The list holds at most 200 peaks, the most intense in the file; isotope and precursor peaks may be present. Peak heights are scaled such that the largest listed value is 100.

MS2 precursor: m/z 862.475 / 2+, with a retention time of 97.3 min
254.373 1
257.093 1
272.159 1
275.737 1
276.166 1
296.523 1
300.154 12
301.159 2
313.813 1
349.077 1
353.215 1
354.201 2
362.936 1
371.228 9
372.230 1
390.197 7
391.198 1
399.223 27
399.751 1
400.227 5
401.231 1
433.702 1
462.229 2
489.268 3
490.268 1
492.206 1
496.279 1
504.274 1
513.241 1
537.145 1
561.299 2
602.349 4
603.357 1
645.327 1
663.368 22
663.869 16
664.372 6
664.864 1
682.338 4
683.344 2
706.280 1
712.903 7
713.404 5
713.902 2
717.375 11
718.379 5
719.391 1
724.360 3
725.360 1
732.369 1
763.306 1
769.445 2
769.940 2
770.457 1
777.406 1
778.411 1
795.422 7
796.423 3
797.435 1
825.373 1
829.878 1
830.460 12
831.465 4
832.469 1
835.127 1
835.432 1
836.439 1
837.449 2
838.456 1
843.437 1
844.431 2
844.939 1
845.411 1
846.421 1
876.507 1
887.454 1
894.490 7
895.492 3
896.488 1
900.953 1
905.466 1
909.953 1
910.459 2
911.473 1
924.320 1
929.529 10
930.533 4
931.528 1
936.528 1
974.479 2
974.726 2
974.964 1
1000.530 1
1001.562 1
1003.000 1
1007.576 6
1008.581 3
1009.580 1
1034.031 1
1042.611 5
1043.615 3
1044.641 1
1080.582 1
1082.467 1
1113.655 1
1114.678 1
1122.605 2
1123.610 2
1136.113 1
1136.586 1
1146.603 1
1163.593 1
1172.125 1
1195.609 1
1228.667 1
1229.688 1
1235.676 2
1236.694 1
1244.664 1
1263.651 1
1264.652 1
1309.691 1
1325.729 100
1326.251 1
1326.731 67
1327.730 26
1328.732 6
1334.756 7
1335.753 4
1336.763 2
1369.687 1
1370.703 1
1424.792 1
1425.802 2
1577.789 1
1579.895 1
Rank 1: GELVPDALVIDLVNEK
Chance of being right: 99%
Molecular formula: C77H130N18O26 | Cleavages seen: 12 of 15 | Order not shown by the fragments: G1-E2, N14-K16
Peaks accounted for: y12 at 1325.73 | y12 iso1 at 1326.73 | b4 at 399.22 | y12 iso2 at 1327.73 | y12++ at 663.37 | y12++ iso1 at 663.87 | b3 at 300.15 | y7 at 830.46 | y6 at 717.38 | y8 at 929.53 | a4 at 371.23 | y3 at 390.20 | b8 at 795.42 | b13 at 1334.76 | b9 at 894.49 | y13++ at 712.90 | b10 at 1007.58 | y12++ iso2 at 664.37 | y12 iso3 at 1328.73 | y9 at 1042.61 | y13++ iso1 at 713.40 | b4 iso1 at 400.23 | y6 iso1 at 718.38 | y7 iso1 at 831.47 | y8 iso1 at 930.53 | b7 at 682.34 | b13 iso1 at 1335.75 | y5 at 602.35 | b8 iso1 at 796.42 | b10 iso1 at 1008.58 | b9 iso1 at 895.49 | y4 at 489.27 | y9 iso1 at 1043.62 | y13++ iso2 at 713.90 | b12 at 1235.68 | b11 at 1122.61 | b3 iso1 at 301.16 | y14++ at 769.45 | b7 iso1 at 683.34 | b13 iso2 at 1336.76 | b11 iso1 at 1123.61 | y13 iso1 at 1425.80 | y14++ iso1 at 769.94 | y13 at 1424.79 | y3 iso1 at 391.20 | y10 at 1113.66 | y8 iso2 at 931.53 | y5 iso1 at 603.36 | a4 iso1 at 372.23 | a3 at 272.16 | b10 iso2 at 1009.58 | y11 at 1228.67 | b8-H2O at 777.41 | y4 iso1 at 490.27 | b9 iso2 at 896.49 | y7 iso2 at 832.47 | b5 at 496.28 | b4 iso2 at 401.23 | b8-H2O iso1 at 778.41

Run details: Protease used: trypsin. Spectra from LTQ Orbitrap Velos, fragmentation method CID.